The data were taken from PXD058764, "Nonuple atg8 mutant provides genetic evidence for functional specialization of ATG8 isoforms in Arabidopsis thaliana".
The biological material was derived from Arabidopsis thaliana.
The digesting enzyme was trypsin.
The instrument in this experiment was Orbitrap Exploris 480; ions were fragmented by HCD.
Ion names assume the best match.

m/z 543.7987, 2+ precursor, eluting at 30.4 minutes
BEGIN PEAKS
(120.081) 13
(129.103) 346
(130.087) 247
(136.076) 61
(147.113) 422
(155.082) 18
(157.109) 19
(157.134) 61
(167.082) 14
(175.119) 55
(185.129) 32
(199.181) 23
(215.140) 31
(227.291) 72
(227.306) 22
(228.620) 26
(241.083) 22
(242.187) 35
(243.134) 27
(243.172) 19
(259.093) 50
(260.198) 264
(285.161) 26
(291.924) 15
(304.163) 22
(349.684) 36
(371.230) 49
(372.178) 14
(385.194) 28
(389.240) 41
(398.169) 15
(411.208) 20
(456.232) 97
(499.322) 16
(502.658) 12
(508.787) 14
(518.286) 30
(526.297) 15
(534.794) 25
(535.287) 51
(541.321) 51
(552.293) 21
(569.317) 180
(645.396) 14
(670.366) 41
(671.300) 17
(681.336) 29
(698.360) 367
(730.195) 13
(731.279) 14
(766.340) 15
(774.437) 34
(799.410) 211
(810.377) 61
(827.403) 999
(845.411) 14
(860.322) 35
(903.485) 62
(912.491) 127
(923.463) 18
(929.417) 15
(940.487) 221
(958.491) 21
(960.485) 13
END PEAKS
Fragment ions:
- y1 +K, 147.113
- y2 +I, 260.198
- y3 +E, 389.240
- y4 +E, 518.286
- b3 +RNN, 385.194
- b4 +A, 456.232
- b4++, 228.620
- b5 +I, 569.317
- b5++, 285.161
- b6 +E, 698.360
- b6++, 349.684
- b7 +E, 827.403
- b8 +I, 940.487
- y1-H2O, 129.103
- y1-NH3, 130.087
- y2-H2O, 242.187
- y2-NH3, 243.172
- y3-H2O, 371.230
- b5-NH3, 552.293
- b6-NH3, 681.336
- b7-NH3, 810.377
- b8-NH3, 923.463
- a5, 541.321
- a6, 670.366
- a7, 799.410
- a8, 912.491
- parent-H2O++, 534.794
- parent-NH3++, 535.287
- int AI-CO, 157.134
- int AI, 185.129
- int IE-CO, 215.140
- int EE-H2O, 241.083
- int IE, 243.134
- int EE, 259.093
- int IEE, 372.178
Suggested sequence: RNNAIEEIK
Conf.: confident
Also possible: none
Mods: none | Molecular formula: C45H79N15O16 | Explained intensity: 86% | Cleavages seen: 6 of 8 | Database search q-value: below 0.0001 | Neutral mass: 1085.583 Da | Residues the ladder does not order: R1-N3